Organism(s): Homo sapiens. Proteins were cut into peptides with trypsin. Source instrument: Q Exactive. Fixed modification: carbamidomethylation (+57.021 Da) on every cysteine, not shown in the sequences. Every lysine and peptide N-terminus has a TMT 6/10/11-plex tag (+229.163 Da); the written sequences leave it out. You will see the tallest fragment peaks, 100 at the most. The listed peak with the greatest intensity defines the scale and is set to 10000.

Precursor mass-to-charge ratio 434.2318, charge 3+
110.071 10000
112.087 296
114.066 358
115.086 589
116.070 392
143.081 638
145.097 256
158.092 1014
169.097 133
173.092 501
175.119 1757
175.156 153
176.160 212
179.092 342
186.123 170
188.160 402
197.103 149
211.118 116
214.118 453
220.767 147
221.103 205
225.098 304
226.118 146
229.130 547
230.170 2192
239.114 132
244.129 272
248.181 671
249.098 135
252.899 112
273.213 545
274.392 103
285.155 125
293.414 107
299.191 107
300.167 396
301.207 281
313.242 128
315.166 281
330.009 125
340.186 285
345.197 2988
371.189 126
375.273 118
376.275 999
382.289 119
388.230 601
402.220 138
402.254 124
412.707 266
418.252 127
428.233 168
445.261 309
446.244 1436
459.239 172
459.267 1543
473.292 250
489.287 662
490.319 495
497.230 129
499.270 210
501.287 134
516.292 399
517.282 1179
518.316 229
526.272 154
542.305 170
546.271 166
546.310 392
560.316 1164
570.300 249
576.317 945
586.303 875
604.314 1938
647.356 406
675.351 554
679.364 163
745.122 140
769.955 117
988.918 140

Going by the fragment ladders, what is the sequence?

From precursor m/z 434.2318 and charge 3+, the neutral mass comes to 1299.674 Da.

y series, C-terminal residue first, counted from water plus a proton (19.018):
y1 175.119: +156.101 = R
y? 388.230: +213.111 = a gap consistent with G + R, or N + V
y? 459.267: +71.037 = A
y? 560.316: +101.049 = T
Gap between the last y ion and the whole peptide (MH+): 740.36 = an open gap

b ladder, read from the N-terminal end, beginning with a proton (1.007):
b1 345.197: +344.190 = possibly D, after taking off the terminal +229.16
b2 446.244: +101.047 = T
b3 517.282: +71.038 = A
b4 604.314: +87.032 = S

Joining the ladders at b 604.314 and y 560.316: 137.06 = H

That gives {344.190}TASHTA{213.111}R; these steps do not settle the rest.

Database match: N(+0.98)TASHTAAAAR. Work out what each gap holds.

The gap of 344.190 is (+229.16)-N(+0.98), calculated 344.190.
The gap of 213.111 is AAA, calculated 213.111.
The whole peptide comes to 1299.673 Da, against 1299.674 measured.

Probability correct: 0.99
Annotated peaks: 110.07: Imm-H, 112.09: Imm-R-NH3, 115.09: int. AA-CO, 143.08: int. AA, 145.10: int. TA-CO, 158.09: y1-NH3, 173.09: int. TA, 175.12: y1, 197.10: int. SH-CO, 211.12: int. HT-CO, 214.12: int. AAA, 221.10: int. HT-H2O, 225.10: int. SH, 226.12: int. TAA-H2O, 229.13: y2-NH3, 230.17: whole tag, 239.11: int. HT, 244.13: int. TAA, 285.16: int. AAAA, 300.17: y3-NH3, 315.17: int. TAAA, 340.19: y7-H2O²⁺, 345.20: b1, 371.19: b5²⁺, 388.23: y4, 412.71: b6-H2O²⁺, 418.25: a2, 446.24: b2, 459.27: y5, 489.29: a3, 499.27: b3-H2O, 517.28: b3, 542.31: y6-H2O, 560.32: y6, 576.32: a4, 586.30: b4-H2O, 604.31: b4, 679.36: y7-H2O